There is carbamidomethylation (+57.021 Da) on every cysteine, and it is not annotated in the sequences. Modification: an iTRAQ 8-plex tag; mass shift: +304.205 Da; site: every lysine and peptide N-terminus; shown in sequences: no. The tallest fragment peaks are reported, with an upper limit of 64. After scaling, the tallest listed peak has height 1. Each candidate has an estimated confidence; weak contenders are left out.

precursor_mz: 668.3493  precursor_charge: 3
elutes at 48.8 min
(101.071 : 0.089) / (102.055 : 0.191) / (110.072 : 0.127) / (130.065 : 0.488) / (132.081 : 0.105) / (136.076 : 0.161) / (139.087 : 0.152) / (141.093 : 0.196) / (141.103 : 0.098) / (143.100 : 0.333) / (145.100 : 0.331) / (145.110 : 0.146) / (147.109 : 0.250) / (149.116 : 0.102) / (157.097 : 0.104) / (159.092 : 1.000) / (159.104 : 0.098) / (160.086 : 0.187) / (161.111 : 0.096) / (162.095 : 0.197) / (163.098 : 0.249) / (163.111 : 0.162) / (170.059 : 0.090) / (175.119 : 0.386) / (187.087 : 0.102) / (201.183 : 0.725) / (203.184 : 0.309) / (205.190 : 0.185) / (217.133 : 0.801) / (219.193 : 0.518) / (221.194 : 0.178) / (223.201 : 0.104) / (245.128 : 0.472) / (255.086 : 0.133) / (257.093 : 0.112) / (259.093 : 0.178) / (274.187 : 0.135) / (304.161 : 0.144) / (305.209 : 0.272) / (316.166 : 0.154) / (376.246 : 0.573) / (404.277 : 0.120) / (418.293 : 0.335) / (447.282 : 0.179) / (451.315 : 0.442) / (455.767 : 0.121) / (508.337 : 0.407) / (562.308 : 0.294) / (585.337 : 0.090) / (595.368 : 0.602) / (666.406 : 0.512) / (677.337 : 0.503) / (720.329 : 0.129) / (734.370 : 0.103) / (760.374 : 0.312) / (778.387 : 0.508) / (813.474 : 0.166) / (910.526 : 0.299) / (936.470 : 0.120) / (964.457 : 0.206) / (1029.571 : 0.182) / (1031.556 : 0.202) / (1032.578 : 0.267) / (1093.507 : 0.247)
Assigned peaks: 451.315 -> y(1), 508.337 -> y(2), 595.368 -> y(3), 666.406 -> y(4), 813.474 -> y(5), 910.526 -> y(6), 455.767 -> y(6)++, 376.246 -> b(1), 447.282 -> b(2), 562.308 -> b(3), 677.337 -> b(4), 778.387 -> b(5), 964.457 -> b(6), 1093.507 -> b(7), 760.374 -> b(5)-H2O, 936.470 -> a(6), 316.166 -> int(PFA), 102.055 -> imm. E, 159.092 -> imm. W, 305.209 -> cleaved tag
Shortlist:
* AADDTWEPFASGK, 99%
Chemical formula: C76[13C]14H135N21[15N]2O28
Monoisotopic mass: 2002.0257 Da
Explained intensity: 42%
Backbone bonds with an ion: 12 of 12
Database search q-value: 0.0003
Source protein: Transthyretin (TTR, P02766)
Residues the ladder does not order: none

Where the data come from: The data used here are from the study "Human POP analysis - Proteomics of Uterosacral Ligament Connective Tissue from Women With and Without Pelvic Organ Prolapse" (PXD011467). Species: Homo sapiens. Experimental condition: material: uterosacral ligament connective tissue. Enzyme used for proteolysis: trypsin. Instrument | Q Exactive.